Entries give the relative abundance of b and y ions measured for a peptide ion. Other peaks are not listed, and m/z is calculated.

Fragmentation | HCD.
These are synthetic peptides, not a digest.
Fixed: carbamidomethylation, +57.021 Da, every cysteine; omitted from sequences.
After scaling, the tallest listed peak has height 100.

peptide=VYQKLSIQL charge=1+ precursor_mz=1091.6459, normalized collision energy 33
632.3766 100 b5
391.1976 75 b3
719.4086 50 b6
263.1390 45 b2
519.2925 18 b4
832.4927 15 b7
960.5513 8 b8

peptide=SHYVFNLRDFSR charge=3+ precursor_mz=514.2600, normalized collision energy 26
658.8409 100 y10^2
225.0982 32 b2
577.3093 21 y9^2
388.1616 6 b3
527.7751 5 y8^2
409.2194 3 y3

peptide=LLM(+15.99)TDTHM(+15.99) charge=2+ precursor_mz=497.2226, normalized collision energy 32
767.2698 100 y6
620.2344 67 y5
227.1754 45 b2
404.1598 37 y3
303.1122 35 y2
880.3539 23 y7
519.1868 22 y4
440.6806 17 y7^2
166.0532 13 y1
384.1385 10 y6^2
374.2108 9 b3

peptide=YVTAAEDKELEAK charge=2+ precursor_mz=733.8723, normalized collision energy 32
1204.6056 100 y11
602.8064 96 y11^2
263.1390 66 b2
1032.5208 53 y9
218.1499 40 y2
1103.5579 38 y10
961.4836 32 y8
652.3406 23 y12^2
364.1867 22 b3
832.4411 22 y7
717.4141 19 y6
147.1128 18 y1
516.7640 18 y9^2
552.2826 16 y10^2
460.2766 12 y4
589.3192 12 y5
347.1925 7 y3
1007.4680 7 b9
1249.5947 7 b11
1120.5521 5 b10
435.2238 4 b4
506.2609 4 b5
635.3035 3 b6
750.3304 3 b7
1303.6740 3 y12

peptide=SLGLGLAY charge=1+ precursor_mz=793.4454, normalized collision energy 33
258.1448 100 b3
428.2504 51 b5
253.1183 48 y2
201.1234 25 b2
541.3344 21 b6
182.0812 14 y1
371.2289 14 b4
612.3715 11 b7
366.2024 5 y3
423.2238 5 y4
536.3079 4 y5
593.3293 4 y6

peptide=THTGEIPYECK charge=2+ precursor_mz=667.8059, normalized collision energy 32
239.1139 100 b2
696.3021 82 y5
1096.4979 43 y9
307.1435 36 y2
995.4503 21 y8
639.3097 16 b6
340.1616 15 b3
526.2256 13 b5
436.1860 11 y3
809.3862 11 y6
617.2820 10 y10^2
147.1128 6 y1
599.2494 4 y4
899.4258 3 b8
1028.4684 3 b9
397.1830 2 b4
938.4288 2 y7
368.6848 1 b7^2